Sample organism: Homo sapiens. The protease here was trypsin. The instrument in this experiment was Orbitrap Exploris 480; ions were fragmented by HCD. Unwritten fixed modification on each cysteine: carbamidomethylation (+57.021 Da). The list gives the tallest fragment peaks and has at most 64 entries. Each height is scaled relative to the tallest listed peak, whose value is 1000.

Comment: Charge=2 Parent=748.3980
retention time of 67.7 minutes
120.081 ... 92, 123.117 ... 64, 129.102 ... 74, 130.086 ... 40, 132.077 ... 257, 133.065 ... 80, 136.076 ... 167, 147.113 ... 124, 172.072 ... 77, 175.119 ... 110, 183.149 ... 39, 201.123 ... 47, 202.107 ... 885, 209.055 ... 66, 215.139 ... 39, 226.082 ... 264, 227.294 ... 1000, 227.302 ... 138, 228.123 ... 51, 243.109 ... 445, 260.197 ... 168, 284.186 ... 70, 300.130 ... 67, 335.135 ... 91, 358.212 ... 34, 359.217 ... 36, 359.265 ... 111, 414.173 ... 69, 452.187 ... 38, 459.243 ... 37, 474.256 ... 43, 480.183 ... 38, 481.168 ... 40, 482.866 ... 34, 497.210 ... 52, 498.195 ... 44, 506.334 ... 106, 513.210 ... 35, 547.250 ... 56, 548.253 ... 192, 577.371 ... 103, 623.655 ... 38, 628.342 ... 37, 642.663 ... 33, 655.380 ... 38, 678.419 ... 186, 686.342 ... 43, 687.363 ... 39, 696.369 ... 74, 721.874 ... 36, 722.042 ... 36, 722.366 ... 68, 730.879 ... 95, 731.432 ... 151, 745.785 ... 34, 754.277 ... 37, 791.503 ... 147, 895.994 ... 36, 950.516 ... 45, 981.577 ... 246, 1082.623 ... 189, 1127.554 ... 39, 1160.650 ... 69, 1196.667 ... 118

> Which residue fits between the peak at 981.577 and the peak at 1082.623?
Gap: 101.046 | Match: threonine (T) | Residue mass: 101.048

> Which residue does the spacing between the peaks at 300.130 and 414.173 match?
Observed 114.043, residue mass 114.043, matched to asparagine (N).

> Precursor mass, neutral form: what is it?
Neutral mass = 2 × (m/z − 1.00728) = 1494.781 Da.

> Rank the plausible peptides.
NQGNTW[+3.9949]LTAFVLK (90%)

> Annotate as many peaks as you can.
120.081  imm(F)
129.102  y1-H2O
130.086  y1-NH3
147.113  y1
226.082  b2-NH3
243.109  b2
260.197  y2
300.130  b3
359.265  y3
414.173  b4
497.210  b5-H2O
498.195  b5-NH3
506.334  y4
577.371  y5
678.419  y6
791.503  y7
981.577  y8
1082.623  y9
1196.667  y10

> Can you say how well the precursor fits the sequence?
The error is -1.1 ppm relative to the theoretical m/z of 748.3988.

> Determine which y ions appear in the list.
y1, y2, y3, y4, y5, y6, y7, y8, y9 and y10.